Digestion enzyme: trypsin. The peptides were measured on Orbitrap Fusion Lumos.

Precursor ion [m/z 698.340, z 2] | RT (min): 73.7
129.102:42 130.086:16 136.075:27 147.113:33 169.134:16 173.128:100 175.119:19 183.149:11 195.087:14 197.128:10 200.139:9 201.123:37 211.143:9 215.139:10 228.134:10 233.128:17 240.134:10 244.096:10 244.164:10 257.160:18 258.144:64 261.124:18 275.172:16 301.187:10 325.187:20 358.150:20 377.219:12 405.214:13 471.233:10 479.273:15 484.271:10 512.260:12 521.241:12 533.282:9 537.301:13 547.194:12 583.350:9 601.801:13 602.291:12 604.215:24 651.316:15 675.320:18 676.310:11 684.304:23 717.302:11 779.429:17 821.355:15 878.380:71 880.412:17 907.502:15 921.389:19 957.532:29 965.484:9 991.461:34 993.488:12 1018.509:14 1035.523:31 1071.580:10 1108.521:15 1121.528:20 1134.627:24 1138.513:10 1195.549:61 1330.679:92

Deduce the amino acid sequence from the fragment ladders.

Precursor at m/z 698.340 and 2+, hence neutral mass 1394.665 Da.

We read the y series from the C-terminus, starting from water plus a proton (19.018):
y1 147.113: +128.095 = K
y2 275.172: +128.059 = Q
y4 521.241: +246.069 = a gap consistent with D + M
y5 684.304: +163.063 = Y
y6 821.355: +137.051 = H
y7 878.380: +57.025 = G
y8 991.461: +113.081 = L/I
y9 1138.513: +147.052 = F
y10 1195.549: +57.036 = G
MH+ - last y ion: 200.12 = a gap consistent with L/I + S, or T + V

From the N-terminus, the b series, with one proton (1.007) as its origin:
b2 201.123: +200.116 = a gap consistent with L/I + S, or T + V
b3 258.144: +57.021 = G
b4 405.214: +147.070 = F
b ion 1121.528: +716.314 = an unassigned stretch
Last b ion to whole peptide (MH+, less water): 256.13 = a gap consistent with K + Q, or Q + Q

These steps get as far as [gap 200.116]GFLGHY[gap 246.069]QK, leaving the gaps open. Leu and Ile weigh the same, so both are written L.

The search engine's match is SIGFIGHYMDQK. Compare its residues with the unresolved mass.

The gap of 200.116 is SI, calculated 200.116.
The gap of 246.069 is MD, calculated 246.067.
Its calculated mass is 1394.665 Da, and the precursor gives 1394.665.

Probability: 99%
Matched peaks:
y1-H2O: 129.102
y1-NH3: 130.086
immonium Y: 136.075
y1: 147.113
a2: 173.128
int(GH): 195.087
b2: 201.123
b3-H2O: 240.134
y2-H2O: 257.160
b3: 258.144
y2: 275.172
int(GHY): 358.150
a4: 377.219
b4: 405.214
int(IGHY): 471.233
y4: 521.241
int(HYMD): 547.194
y5: 684.304
y6: 821.355
y7: 878.380
y8: 991.461
b10: 1121.528
y9: 1138.513
y10: 1195.549